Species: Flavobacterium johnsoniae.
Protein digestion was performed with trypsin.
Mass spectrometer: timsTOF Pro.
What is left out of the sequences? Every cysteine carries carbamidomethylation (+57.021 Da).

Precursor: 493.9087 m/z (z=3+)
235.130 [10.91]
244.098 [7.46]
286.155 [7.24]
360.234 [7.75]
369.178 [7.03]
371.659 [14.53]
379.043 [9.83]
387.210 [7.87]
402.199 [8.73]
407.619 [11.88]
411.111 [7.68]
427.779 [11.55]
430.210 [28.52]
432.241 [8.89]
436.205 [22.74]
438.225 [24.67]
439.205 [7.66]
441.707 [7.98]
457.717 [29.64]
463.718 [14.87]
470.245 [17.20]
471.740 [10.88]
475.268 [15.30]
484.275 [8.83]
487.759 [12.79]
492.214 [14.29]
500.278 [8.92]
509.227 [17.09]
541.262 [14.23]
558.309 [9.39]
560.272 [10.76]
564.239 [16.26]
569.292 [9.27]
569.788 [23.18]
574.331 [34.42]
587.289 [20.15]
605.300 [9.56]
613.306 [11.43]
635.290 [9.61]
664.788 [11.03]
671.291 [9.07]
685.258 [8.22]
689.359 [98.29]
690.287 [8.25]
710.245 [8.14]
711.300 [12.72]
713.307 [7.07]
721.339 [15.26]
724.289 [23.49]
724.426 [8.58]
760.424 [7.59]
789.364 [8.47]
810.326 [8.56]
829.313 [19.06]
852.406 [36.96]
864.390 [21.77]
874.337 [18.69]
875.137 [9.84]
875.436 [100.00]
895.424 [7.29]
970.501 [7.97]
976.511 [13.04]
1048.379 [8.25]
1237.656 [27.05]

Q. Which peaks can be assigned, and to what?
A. 360.234 -> y3 +GKR | 475.268 -> y4 +D | 574.331 -> y5 +V | 689.359 -> y6 +D | 875.436 -> y7 +W | 438.225 -> y7 2+ | 487.759 -> y8 2+ +V | 569.292 -> y9 2+ +Y | 244.098 -> b3 +GEG | 605.300 -> b6 +VYV | 560.272 -> y9-H2O 2+ | 587.289 -> b6-H2O

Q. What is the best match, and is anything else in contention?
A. GEGVYVWDVDGKR [99%]

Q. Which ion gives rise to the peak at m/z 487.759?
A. What appears at m/z 487.759 is y8 2+, namely the last 8 residues (VWDVDGKR), charge 2+.